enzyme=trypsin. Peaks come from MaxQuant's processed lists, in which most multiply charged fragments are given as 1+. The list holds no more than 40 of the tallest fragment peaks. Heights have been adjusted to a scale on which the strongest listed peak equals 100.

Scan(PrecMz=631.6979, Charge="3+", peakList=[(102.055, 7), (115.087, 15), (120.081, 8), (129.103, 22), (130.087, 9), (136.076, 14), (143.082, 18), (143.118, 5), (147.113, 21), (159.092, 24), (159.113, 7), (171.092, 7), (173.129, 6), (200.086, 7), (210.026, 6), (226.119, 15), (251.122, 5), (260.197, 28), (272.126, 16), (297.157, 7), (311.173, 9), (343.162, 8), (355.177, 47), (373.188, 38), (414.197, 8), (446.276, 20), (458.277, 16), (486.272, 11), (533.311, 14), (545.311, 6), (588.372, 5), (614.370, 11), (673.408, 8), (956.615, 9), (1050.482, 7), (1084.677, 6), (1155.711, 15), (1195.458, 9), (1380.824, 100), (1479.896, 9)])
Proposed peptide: AAEAAVPQAQGLLVEAVKK 0.99
Modified residues: none
Chemical formula: C84H145N23O26
Calculated mass: 1892.0731 Da
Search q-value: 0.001
Neutral mass: 1892.072 Da
Annotation:
y13	1380.824
y1-H2O	129.103
y1	147.113
b2	143.082
b3	272.126
a2	115.087
y11	1155.711
y9	956.615
y1-NH3	130.087
y14	1479.896
b4	343.162
b5	414.197
immonium E	102.055
int(PQA)	297.157
y10	1084.677